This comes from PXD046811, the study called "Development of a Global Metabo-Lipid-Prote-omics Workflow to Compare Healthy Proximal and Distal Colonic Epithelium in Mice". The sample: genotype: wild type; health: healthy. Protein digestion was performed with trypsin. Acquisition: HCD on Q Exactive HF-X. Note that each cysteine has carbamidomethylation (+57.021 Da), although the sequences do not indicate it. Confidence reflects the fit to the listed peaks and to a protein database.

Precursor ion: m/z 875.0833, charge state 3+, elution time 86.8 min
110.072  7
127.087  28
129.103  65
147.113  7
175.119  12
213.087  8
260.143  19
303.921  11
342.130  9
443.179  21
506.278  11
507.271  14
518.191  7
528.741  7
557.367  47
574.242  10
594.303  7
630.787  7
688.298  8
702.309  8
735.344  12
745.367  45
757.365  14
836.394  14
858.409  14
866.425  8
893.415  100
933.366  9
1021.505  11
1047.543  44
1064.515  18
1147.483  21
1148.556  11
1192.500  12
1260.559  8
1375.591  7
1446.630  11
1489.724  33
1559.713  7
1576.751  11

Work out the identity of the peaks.
893.415,y8
1147.483,b9
1064.515,y9
836.394,y7
507.271,b4
757.365,b6
858.409,b7
175.119,y1
735.344,y6
1446.630,b12
506.278,y4
574.242,b9^2+
688.298,b11^2+
1260.559,b10
518.191,CEID internal
594.303,b5
1559.713,b13
630.787,b10^2+
110.072,immonium H
1375.591,b11

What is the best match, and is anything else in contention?
HQIQSYTCEIDALK(+43.01)GTNDSLMR, probability 0.90